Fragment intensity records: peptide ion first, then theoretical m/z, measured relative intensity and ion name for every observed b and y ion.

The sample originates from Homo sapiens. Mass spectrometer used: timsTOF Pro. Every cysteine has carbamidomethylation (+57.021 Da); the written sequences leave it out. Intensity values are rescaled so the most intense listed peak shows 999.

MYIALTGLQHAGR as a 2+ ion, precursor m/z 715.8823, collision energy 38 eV
295.111 : 333 b(2)
303.178 : 276 y(3)
408.195 : 656 b(3)
440.236 : 410 y(4)
479.232 : 306 b(4)
568.295 : 293 y(5)
592.316 : 410 b(5)
681.379 : 410 y(6)
693.364 : 220 b(6)
738.401 : 313 y(7)
750.385 : 163 b(7)
839.448 : 999 y(8)
952.532 : 922 y(9)
1023.569 : 519 y(10)
1136.653 : 236 y(11)
1299.717 : 353 y(12)

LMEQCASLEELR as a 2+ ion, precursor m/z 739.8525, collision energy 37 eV
288.203 : 436 y(2)
374.174 : 469 b(3)
417.246 : 999 y(3)
502.233 : 464 b(4)
546.288 : 586 y(4)
659.372 : 361 y(5)
733.301 : 520 b(6)
746.404 : 300 y(6)
817.441 : 324 y(7)
977.472 : 230 y(8)
1105.531 : 295 y(9)
1234.573 : 342 y(10)
1304.586 : 619 b(11)
1365.614 : 385 y(11)

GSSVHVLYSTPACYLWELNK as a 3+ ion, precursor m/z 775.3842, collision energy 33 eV
374.240 : 347 y(3)
422.222 : 501 b(8)(2+)
465.738 : 400 b(9)(2+)
483.258 : 424 y(7)(2+)
503.282 : 350 y(4)
563.273 : 326 y(8)(2+)
564.788 : 301 b(11)(2+)
567.289 : 466 b(6)
600.306 : 382 b(12)(2+)
647.318 : 999 y(10)(2+)
680.373 : 371 b(7)
689.362 : 743 y(5)
697.842 : 477 y(11)(2+)
761.853 : 442 b(14)(2+)
802.446 : 315 y(6)
818.395 : 343 b(15)(2+)
843.436 : 32 b(8)
930.468 : 200 b(9)
965.509 : 487 y(7)
975.956 : 326 b(17)(2+)
997.496 : 242 y(16)(2+)
1031.516 : 400 b(10)
1032.498 : 263 b(18)(2+)
1125.540 : 116 y(8)
1128.568 : 294 b(11)
1196.577 : 186 y(9)
1293.630 : 266 y(10)
1359.636 : 326 b(13)
1522.699 : 189 b(14)

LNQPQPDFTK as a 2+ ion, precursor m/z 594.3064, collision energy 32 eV
356.193 : 295 b(3)
510.256 : 177 y(4)
581.304 : 269 b(5)
607.309 : 999 y(5)
735.367 : 177 y(6)
793.384 : 248 b(7)
832.420 : 973 y(7)
960.479 : 282 y(8)
1074.521 : 274 y(9)

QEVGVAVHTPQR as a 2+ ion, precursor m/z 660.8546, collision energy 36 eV
400.230 : 999 y(3)
501.278 : 957 y(4)
513.267 : 671 b(5)
638.337 : 468 y(5)
737.405 : 643 y(6)
808.442 : 461 y(7)
820.431 : 482 b(8)
907.511 : 747 y(8)
921.479 : 713 b(9)
964.532 : 699 y(9)
1018.532 : 440 b(10)
1063.601 : 782 y(10)

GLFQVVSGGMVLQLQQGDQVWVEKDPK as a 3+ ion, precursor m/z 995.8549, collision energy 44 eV
244.166 : 981 y(2)
446.240 : 546 b(4)
545.308 : 482 b(5)
616.330 : 582 y(5)
622.320 : 235 y(10)(2+)
644.377 : 400 b(6)
715.398 : 546 y(6)
901.478 : 470 y(7)
956.002 : 300 y(16)(2+)
1005.536 : 999 y(17)(2+)
1099.567 : 676 y(19)(2+)
1128.078 : 652 y(20)(2+)
1128.605 : 59 y(9)
1171.594 : 552 y(21)(2+)
1221.128 : 922 y(22)(2+)
1243.632 : 558 y(10)
1270.662 : 452 y(23)(2+)